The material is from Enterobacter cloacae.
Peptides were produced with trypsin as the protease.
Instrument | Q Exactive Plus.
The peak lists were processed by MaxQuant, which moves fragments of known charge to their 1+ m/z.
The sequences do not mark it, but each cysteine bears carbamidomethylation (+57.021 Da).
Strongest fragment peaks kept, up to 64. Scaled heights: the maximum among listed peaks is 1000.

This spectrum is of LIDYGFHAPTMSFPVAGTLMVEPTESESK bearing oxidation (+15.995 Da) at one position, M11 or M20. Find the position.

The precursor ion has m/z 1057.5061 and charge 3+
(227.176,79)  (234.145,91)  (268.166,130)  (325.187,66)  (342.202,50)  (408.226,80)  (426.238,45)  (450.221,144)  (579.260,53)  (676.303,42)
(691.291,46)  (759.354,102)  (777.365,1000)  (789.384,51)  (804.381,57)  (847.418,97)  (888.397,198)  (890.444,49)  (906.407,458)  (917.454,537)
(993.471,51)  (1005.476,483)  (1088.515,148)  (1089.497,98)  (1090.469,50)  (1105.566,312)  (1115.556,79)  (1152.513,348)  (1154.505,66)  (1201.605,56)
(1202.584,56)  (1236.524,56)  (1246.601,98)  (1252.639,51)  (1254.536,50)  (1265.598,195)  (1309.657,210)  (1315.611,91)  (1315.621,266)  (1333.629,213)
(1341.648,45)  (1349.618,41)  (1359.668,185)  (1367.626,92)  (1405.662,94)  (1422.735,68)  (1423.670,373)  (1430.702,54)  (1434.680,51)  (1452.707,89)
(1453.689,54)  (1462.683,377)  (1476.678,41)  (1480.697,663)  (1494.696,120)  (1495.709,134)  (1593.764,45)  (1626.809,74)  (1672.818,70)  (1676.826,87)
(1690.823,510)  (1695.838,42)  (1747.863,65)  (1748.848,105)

With the modification at M20, the peptide reads LIDYGFHAPTMSFPVAGTLM(ox)VEPTESESK. y13 at 1423.670, b13 at 1480.697 and y16 at 1690.823 can be explained by M20 but not by M11.

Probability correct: 99%
Identified fragments:
b2 227.176
y2 234.145
PVA internal 268.166
PVAG internal 325.187
b3 342.202
PVAGT internal 426.238
y4 450.221
y5 579.260
y7-H2O 759.354
y7 777.365
b14++ 789.384
y8-H2O 888.397
y8 906.407
b8 917.454
y9 1005.476
y10-CH4SO 1088.515
b10 1115.556
y10 1152.513
y11-CH4SO 1201.605
b11 1246.601
y11 1265.598
b12-H2O 1315.611
b12 1333.629
y12-NH3 1349.618
y13-CH4SO 1359.668
y13-H2O 1405.662
y13 1423.670
y14-CH4SO 1430.702
a13 1452.707
b13-H2O 1462.683
b13 1480.697
y14 1494.696
y14 M+1 1495.709
y15 1593.764
y16-H2O 1672.818
b15 1676.826
y16 1690.823
b16 1747.863